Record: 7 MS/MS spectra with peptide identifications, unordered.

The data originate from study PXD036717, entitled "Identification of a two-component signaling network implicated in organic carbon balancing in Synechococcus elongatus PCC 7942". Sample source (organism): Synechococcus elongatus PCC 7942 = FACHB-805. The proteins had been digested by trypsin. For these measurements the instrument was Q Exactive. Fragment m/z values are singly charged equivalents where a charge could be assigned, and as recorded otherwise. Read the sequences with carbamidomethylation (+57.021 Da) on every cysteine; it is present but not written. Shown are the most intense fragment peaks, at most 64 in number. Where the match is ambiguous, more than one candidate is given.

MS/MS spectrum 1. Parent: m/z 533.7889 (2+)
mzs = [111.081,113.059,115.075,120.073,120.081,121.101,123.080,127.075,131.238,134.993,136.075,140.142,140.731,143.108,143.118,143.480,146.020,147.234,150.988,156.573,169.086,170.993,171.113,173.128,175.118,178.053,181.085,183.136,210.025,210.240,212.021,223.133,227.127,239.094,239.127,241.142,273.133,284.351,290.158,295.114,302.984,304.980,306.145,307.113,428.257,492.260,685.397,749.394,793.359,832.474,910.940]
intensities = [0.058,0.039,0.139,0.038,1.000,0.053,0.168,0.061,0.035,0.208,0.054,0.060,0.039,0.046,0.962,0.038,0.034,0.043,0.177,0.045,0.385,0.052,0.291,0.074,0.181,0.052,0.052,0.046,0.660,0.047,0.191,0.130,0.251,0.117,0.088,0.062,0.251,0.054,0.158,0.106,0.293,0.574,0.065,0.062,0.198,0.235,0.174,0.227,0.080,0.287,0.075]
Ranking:
#1 AVFGTVGM[Oxidation]IR	90%
Ions assigned: imm F = 120.081; a2 = 143.118; b2 = 171.113; y1 = 175.118; int(FGT) = 306.145; y4 = 492.260; y7-64 = 685.397; y7 = 749.394

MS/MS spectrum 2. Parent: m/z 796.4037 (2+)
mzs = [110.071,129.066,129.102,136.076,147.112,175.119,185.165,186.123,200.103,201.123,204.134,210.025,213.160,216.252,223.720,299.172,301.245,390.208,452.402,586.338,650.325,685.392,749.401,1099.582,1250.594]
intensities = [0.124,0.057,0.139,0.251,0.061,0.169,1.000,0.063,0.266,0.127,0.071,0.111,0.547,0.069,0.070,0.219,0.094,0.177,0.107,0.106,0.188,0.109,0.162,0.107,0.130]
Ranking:
#1 IVESGDELVM[Oxidation]ISQR	90%
Ions assigned: y1 = 175.119; a2 = 185.165; int(IS) = 201.123; b2 = 213.160; y3 = 390.208; y5 = 650.325; y6 = 749.401; y11 = 1250.594

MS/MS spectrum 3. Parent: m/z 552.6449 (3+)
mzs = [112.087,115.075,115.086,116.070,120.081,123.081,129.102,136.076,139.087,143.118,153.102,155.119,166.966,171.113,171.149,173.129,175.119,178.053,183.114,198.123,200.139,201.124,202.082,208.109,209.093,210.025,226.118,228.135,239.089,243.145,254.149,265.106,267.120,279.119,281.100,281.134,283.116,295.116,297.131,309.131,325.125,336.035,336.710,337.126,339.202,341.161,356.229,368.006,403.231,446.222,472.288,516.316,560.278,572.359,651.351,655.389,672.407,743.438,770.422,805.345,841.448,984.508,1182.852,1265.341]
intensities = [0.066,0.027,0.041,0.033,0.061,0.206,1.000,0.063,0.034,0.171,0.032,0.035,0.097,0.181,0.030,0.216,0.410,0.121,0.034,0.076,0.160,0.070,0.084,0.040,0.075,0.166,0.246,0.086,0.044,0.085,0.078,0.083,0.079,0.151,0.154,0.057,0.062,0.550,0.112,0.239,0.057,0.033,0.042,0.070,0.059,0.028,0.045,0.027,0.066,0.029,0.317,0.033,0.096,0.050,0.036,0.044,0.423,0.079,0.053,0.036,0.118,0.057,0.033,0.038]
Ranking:
#1 KNLSNAGIADIRVER	90%
Ions assigned: imm R-17 = 112.087; y1 = 175.119; b2-17 = 226.118; b2 = 243.145; y5(2+) = 336.710; b3-17 = 339.202; b3 = 356.229; y3 = 403.231; y5-17 = 655.389; y5 = 672.407; y7-17 = 841.448; b10 = 984.508

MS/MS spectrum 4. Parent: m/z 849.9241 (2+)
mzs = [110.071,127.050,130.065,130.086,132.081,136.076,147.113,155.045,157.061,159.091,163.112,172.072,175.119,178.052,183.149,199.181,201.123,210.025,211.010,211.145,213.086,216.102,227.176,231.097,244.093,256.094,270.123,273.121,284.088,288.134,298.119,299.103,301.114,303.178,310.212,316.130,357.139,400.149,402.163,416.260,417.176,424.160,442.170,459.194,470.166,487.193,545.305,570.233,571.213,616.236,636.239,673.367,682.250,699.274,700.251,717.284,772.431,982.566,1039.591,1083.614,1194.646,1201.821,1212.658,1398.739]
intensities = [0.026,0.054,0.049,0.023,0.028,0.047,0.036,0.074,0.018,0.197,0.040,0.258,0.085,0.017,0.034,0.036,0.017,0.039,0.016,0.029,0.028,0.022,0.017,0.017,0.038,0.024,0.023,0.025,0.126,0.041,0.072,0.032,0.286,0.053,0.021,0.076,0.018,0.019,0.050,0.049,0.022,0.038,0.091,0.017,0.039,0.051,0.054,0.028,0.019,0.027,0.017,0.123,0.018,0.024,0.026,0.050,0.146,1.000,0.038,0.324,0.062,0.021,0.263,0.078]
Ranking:
#1 [Acetyl]-MPESITEPKSSPTPR	90%
Ions assigned: y1 = 175.119; b3 = 400.149; y7 = 772.431; y11-18 = 1194.646; y11 = 1212.658

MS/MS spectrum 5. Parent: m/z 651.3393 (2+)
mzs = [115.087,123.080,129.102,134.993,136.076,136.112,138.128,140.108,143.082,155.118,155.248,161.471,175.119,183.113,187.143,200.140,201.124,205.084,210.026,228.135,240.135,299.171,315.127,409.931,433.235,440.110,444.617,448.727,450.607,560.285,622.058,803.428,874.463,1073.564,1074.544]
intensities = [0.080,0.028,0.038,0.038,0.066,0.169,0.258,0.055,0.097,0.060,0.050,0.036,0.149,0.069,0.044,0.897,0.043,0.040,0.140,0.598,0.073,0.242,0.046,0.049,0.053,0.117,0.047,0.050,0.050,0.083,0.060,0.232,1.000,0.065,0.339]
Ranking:
#1 NLAEPASETLTR	90%
Ions assigned: y1 = 175.119; a2 = 200.140; b2 = 228.135; b3 = 299.171; y8 = 874.463; y10 = 1074.544

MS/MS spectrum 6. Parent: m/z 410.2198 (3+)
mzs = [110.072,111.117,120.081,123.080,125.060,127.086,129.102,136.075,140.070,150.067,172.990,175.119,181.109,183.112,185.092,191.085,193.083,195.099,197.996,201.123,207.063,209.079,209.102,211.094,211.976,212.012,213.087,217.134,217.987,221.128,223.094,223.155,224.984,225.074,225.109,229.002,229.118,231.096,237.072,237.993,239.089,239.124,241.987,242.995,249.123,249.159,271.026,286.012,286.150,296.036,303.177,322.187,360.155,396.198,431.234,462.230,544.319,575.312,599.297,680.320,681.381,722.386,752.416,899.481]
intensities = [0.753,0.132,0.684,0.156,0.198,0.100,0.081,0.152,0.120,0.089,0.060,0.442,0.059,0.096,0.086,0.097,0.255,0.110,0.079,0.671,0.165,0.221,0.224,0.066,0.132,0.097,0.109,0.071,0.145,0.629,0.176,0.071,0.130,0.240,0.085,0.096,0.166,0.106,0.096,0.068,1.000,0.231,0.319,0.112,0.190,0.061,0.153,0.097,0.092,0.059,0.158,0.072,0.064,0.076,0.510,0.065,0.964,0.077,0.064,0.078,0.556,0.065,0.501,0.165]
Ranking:
#1 VETFAHLQQR	99%
Ions assigned: imm H = 110.072; imm F = 120.081; y1 = 175.119; int(AH-28) = 181.109; a2 = 201.123; int(AH) = 209.102; int(ET-18) = 213.087; int(TF-28) = 221.128; b2 = 229.118; int(ET) = 231.096; int(TF) = 249.123; y2-17 = 286.150; y2 = 303.177; int(AHL) = 322.187; y3 = 431.234; y4 = 544.319; y5 = 681.381; y6 = 752.416; y7 = 899.481

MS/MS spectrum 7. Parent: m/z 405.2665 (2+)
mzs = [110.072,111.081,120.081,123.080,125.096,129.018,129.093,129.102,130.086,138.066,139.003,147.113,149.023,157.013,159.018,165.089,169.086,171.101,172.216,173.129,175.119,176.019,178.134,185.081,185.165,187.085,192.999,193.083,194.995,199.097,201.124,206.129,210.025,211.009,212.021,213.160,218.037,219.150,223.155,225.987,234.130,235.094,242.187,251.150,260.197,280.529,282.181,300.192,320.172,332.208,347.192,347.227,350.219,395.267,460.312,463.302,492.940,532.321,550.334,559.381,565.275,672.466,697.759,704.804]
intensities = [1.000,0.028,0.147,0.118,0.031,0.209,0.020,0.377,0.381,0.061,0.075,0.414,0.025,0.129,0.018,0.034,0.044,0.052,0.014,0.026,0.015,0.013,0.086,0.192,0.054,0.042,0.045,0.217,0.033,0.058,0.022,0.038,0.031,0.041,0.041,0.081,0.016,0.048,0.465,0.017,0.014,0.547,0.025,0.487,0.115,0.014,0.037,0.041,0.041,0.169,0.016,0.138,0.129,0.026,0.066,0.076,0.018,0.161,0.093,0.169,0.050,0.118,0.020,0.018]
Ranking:
#1 HLVLSLK	99%
Ions assigned: imm H = 110.072; y1-18 = 129.102; y1-17 = 130.086; y1 = 147.113; int(LS-28) = 173.129; int(LV-28) = 185.165; int(LS) = 201.124; int(LV) = 213.160; a2 = 223.155; y2-18 = 242.187; b2 = 251.150; y2 = 260.197; int(VLS-18) = 282.181; int(VLS) = 300.192; y3 = 347.227; b3 = 350.219; y4 = 460.312; b4 = 463.302; b5-18 = 532.321; b5 = 550.334; y5 = 559.381; y6 = 672.466